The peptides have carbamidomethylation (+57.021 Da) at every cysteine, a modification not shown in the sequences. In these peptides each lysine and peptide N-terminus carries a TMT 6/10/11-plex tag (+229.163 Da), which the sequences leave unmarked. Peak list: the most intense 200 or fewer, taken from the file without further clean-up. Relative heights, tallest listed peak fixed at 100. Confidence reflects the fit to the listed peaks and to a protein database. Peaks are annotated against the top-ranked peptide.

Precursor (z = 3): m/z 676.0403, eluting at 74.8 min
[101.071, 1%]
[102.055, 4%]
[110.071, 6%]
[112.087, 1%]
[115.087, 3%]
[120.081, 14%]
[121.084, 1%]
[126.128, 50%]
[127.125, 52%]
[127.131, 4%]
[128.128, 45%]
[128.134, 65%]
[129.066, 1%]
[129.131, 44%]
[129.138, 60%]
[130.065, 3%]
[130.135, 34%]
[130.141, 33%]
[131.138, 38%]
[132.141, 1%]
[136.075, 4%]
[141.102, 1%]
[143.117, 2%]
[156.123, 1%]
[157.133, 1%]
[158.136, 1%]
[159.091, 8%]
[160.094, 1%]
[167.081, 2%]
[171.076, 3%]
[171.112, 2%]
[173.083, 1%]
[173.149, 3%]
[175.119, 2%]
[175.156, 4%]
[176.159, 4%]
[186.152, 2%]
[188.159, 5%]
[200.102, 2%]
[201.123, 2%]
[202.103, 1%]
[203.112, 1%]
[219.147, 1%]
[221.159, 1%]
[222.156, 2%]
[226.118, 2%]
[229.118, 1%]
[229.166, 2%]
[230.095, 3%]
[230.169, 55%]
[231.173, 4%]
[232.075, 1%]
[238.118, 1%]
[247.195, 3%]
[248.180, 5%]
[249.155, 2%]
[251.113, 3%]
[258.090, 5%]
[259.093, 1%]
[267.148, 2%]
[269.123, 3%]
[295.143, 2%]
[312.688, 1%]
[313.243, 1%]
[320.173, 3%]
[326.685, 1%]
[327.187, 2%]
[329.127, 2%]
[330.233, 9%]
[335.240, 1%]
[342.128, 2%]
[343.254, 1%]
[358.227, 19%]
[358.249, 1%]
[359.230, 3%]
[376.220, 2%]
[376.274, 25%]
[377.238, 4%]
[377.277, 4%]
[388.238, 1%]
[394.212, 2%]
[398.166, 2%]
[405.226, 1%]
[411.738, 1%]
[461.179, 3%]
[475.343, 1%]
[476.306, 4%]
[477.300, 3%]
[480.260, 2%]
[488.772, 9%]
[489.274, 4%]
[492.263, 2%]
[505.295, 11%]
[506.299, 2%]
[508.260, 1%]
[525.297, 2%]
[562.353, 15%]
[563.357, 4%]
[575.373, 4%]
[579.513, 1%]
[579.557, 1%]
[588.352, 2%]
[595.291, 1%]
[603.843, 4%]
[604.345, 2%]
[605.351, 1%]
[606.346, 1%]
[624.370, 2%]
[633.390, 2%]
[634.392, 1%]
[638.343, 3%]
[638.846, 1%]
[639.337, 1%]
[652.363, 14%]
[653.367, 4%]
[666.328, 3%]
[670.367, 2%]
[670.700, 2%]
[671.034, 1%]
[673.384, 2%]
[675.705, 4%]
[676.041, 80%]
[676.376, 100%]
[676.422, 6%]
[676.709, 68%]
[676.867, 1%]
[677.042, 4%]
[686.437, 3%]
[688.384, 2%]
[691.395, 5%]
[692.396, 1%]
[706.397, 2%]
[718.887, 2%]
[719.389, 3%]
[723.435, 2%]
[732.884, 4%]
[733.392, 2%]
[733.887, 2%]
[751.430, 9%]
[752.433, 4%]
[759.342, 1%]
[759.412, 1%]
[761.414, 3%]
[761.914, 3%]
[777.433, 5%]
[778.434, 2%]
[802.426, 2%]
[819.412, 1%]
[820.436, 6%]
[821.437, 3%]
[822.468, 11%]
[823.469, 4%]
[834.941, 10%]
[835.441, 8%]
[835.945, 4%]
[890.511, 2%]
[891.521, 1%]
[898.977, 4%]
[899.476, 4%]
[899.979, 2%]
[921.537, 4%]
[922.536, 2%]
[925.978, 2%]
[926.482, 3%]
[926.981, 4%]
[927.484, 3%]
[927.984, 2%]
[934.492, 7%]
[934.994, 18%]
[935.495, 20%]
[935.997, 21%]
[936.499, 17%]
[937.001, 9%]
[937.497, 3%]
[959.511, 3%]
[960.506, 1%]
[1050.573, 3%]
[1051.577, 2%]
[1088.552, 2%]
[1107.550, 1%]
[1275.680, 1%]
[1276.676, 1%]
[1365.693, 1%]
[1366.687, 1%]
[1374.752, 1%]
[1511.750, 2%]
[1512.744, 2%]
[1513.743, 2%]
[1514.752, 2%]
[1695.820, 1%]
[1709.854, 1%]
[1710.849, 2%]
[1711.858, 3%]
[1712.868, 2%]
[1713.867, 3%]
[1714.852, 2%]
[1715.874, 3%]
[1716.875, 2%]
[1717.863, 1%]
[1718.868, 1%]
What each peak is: 101.071 (imm(Q)), 102.055 (imm(E)), 112.087 (imm(R-17)), 120.081 (imm(F)), 121.084 (imm(F) isotope), 126.128 (reporter), 127.125 (reporter), 127.131 (reporter), 128.128 (reporter), 128.134 (reporter), 129.131 (reporter), 129.138 (reporter), 130.135 (reporter), 130.141 (reporter), 131.138 (reporter), 132.141 (reporter isotope), 143.117 (VA-28 internal), 159.091 (imm(W)), 160.094 (imm(W) isotope), 171.112 (VA internal), 201.123 (VE-28 internal), 229.118 (VE internal), 230.169 (cleaved tag), 231.173 (cleaved tag isotope), 259.093 (EE internal), 267.148 (FF-28 internal), 295.143 (FF internal), 330.233 (a_1), 358.227 (b_1), 359.230 (b_1 isotope), 376.274 (y_1), 377.277 (y_1 isotope), 394.212 (FFV internal), 477.300 (a_2), 480.260 (y_5-17^2+), 488.772 (y_5^2+), 489.274 (y_5^2+ isotope), 505.295 (b_2), 506.299 (b_2 isotope), 562.353 (y_2), 563.357 (y_2 isotope), 603.843 (b_8^2+), 604.345 (b_8^2+ isotope), 624.370 (a_3), 638.343 (y_8^2+), 638.846 (y_8^2+ isotope), 652.363 (b_3), 653.367 (b_3 isotope), 670.367 (p-17^3+), 670.700 (p-17^3+ isotope), 671.034 (p-17^3+ 2nd isotope), 673.384 (y_3-18), 676.041 (p^3+), 676.376 (p^3+ isotope), 676.709 (p^3+ 2nd isotope), 677.042 (p^3+ 3rd isotope), 691.395 (y_3), 692.396 (y_3 isotope), 723.435 (a_4), 732.884 (b_10^2+), 733.392 (b_10^2+ isotope), 733.887 (b_10^2+ 2nd isotope), 751.430 (b_4), 752.433 (b_4 isotope), 761.414 (y_10^2+), 761.914 (y_10^2+ isotope), 802.426 (y_4-18), 820.436 (y_4), 821.437 (y_4 isotope), 822.468 (b_5), 823.469 (b_5 isotope), 834.941 (y_11^2+), 835.441 (y_11^2+ isotope), 835.945 (y_11^2+ 2nd isotope), 921.537 (b_6), 922.536 (b_6 isotope), 959.511 (y_5-17), 960.506 (y_5-17 isotope), 1050.573 (b_7), 1051.577 (b_7 isotope), 1088.552 (y_6-17), 1275.680 (y_8), 1276.676 (y_8 isotope), 1374.752 (y_9)
Interpretation: QFFVAVEREEWK
Certainty: 99%
Modified residues: only the fixed ones; Chemical formula: C90[13C]8H146N20[15N]2O24; Observed mass: 2025.099 Da; Residues the ladder does not order: none

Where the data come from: Species: Mus musculus. Conditions of this sample: material: CD4+ T cell blasts; extract: streptavidin affinity purification; mixed: p110δ-AviTag vs control pull-down, unstimulated vs TCR-stimulated. Proteolysis was carried out with trypsin. Instrument = Q Exactive Plus; fragmentation = HCD.